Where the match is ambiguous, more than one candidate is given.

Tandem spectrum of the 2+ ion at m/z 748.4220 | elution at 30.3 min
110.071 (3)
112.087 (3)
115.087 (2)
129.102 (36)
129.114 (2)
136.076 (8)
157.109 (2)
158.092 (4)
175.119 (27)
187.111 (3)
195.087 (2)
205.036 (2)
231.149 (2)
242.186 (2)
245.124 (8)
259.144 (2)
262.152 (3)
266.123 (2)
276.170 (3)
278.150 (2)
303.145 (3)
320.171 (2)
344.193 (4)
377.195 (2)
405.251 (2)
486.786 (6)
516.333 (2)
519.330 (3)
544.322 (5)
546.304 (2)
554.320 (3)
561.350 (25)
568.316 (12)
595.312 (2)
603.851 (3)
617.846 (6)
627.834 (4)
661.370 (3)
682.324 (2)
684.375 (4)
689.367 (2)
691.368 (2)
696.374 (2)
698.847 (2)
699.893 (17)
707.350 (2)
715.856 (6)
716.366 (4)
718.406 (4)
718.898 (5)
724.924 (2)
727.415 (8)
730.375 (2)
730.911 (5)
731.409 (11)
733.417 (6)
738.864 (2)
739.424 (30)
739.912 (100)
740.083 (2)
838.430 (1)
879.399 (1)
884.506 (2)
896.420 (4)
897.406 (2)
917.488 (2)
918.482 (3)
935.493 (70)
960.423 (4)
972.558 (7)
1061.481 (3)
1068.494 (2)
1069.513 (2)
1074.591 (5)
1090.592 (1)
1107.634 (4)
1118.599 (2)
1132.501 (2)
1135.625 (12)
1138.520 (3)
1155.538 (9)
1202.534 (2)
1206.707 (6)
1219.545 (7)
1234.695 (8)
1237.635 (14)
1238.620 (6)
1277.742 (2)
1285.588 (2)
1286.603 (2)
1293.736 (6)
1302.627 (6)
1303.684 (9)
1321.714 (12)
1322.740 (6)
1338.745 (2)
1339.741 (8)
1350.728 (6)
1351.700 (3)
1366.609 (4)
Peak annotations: y1 at 175.119, y2 at 262.152, y5 at 595.312, y9 at 935.493, y10²⁺ at 546.304, y11²⁺ at 627.834, y12²⁺ at 684.375, b2 at 242.186, b3 at 405.251, b4 at 561.350, b9 at 972.558, b9²⁺ at 486.786, b10 at 1135.625, b10²⁺ at 568.316, b11 at 1234.695, b11²⁺ at 617.846, b12 at 1321.714, b12²⁺ at 661.370, y1-H2O at 157.109, y1-NH3 at 158.092, y2-NH3 at 245.124, y3-NH3 at 344.193, y9-H2O at 917.488, y11-NH3 at 1237.635, y12-NH3 at 1350.728, b4-NH3 at 544.322, b8-NH3 at 884.506, b10-NH3 at 1118.599, a10 at 1107.634, a11 at 1206.707, a12 at 1293.736, parent-H2O²⁺ at 739.424, parent-NH3²⁺ at 739.912, internal YR at 320.171, imm(R-NH3) at 112.087, imm(R) at 129.114, imm(Y) at 136.076
Candidates, best first: {"KLYRPGSVAYVSR": 0.99}
PTMs: none
Calculated monoisotopic mass: 1494.8307 Da
Precursor mass error: -0.8 ppm
Bond coverage: 9 of 12
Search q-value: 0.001
Organism: Homo sapiens
Neutral mass: 1494.829 Da
Stretches of unproven order: P5-V8

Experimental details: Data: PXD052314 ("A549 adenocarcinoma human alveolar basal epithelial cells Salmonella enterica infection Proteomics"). The study's record names Escherichia coli and Homo sapiens. Sample details: strain: A549; material: cells. Keep in mind that nobody digested this sample with a protease before measuring it. Mass spectrometer: Orbitrap Exploris 480. Fragmentation method: HCD.